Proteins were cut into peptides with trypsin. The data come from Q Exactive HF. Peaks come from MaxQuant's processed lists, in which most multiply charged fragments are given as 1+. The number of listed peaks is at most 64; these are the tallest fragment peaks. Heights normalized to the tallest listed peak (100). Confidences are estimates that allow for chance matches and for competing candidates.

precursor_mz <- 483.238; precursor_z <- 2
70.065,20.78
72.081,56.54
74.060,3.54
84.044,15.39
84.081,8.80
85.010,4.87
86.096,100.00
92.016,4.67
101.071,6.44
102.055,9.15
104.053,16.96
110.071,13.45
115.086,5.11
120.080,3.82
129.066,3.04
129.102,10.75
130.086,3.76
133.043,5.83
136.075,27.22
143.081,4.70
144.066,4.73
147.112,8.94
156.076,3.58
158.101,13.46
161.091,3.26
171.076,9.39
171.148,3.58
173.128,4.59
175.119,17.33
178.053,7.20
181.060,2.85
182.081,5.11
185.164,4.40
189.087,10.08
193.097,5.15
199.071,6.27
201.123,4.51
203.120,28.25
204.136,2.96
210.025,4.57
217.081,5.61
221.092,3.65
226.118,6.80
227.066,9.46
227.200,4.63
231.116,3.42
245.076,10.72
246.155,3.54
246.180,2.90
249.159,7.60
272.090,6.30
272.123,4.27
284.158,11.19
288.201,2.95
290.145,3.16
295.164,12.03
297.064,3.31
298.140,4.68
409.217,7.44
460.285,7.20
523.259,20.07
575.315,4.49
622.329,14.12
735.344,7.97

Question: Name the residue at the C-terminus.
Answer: Arginine, written R.

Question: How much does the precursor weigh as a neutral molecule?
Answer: 964.461 Da, which is the difference m/z − 1.00728 multiplied by 2.

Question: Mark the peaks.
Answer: 175.119 is y1 +R, 246.155 is y2 +A, 409.217 is y3 +Y, 523.259 is y4 +N, 622.329 is y5 +V, 245.076 is b2 +ED, 227.066 is b2-H2O, 102.055 is a1, 217.081 is a2, 72.081 is Imm-V, 84.044 is Imm-E-H2O, 136.075 is Imm-Y

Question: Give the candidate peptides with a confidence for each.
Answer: EDVVNYAR
ID confidence: 99%

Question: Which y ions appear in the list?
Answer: y1, y2, y3, y4 and y5.